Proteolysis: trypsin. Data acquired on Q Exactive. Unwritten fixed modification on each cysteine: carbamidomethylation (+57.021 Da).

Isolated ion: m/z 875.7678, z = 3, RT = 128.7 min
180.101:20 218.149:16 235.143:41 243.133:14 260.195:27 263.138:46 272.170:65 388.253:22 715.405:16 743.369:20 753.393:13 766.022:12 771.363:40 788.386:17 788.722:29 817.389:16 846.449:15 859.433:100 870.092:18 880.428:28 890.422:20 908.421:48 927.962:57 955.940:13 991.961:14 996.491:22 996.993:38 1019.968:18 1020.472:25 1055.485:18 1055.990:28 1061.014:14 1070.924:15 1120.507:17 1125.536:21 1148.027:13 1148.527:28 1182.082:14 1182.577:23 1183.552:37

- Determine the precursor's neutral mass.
  The expression (m/z − 1.00728) × 3 evaluates to 2624.282 Da.

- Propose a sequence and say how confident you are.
  VYLEEHHPDRVQEFMAGAQGALK
Assignment confidence: 0.99

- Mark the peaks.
  - 260.195: y2
- 388.253: y4
- 715.405: y8
- 846.449: y9
- 753.393: y14++
- 859.433: y16++
- 927.962: y17++
- 996.491: y18++
- 1061.014: y19++
- 1125.536: y20++
- 1182.082: y21++
- 788.386: y21+++
- 263.138: b2
- 771.363: b6
- 908.421: b7
- 1120.507: b9
- 890.422: b14++
- 955.940: b15++
- 1019.968: b17++
- 1055.485: b18++
- 1148.027: b20++
- 1183.552: b21++
- 235.143: a2
- 743.369: a6
- 880.428: a7
- 870.092: prec-NH3+++
- 243.133: internal LE
- 788.722: y21+++ 13C
- 996.993: y18++ 13C
- 1020.472: b17++ 13C
- 1055.990: b18++ 13C
- 1148.527: b20++ 13C
- 1182.577: y21++ 13C